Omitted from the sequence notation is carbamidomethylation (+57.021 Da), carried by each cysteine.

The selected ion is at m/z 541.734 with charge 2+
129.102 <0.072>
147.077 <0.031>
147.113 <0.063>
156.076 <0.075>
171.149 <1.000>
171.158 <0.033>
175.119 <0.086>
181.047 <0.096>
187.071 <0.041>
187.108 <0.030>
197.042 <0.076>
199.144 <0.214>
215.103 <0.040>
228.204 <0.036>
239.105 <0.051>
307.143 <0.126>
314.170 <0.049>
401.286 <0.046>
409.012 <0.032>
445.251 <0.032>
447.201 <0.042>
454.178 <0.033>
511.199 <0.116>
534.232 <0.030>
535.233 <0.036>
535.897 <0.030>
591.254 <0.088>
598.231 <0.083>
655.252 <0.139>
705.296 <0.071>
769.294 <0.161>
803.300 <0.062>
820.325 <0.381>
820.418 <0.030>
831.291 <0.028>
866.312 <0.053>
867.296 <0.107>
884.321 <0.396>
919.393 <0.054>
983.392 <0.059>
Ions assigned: a2 = 171.149, y8 = 884.321, y8-CH4SO = 820.325, b2 = 199.144, y7 = 769.294, y6 = 655.252, y2 = 307.143, y4 = 511.199, y8-NH3 = 867.296, y6-CH4SO = 591.254, y5 = 598.231, y1-H2O = 129.102, y7-CH4SO = 705.296, y1 = 147.113, y9 = 983.392, y9-CH4SO = 919.393, y8-H2O = 866.312, b3 = 314.170, y4-CH4SO = 447.201, int. VD = 215.103, y3 = 454.178, int. VD-CO = 187.108, y5-CH4SO = 534.232
Interpretation: VVDNGSGM(ox)CK
Conf.: firm
Modifications: oxidation on M8
Monoisotopic mass: 1081.4532 Da
Intensity explained: 81%
Bonds covered: 9 of 9
Precursor neutral mass: 1081.453 Da
Peptide ends: one end was not made by the enzyme
Residues the ladder does not order: none

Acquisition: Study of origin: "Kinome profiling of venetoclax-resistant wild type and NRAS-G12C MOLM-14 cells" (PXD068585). Sample species: Homo sapiens. Protein cleavage by trypsin. Fragment spectra were generated by HCD and measured on Q Exactive HF.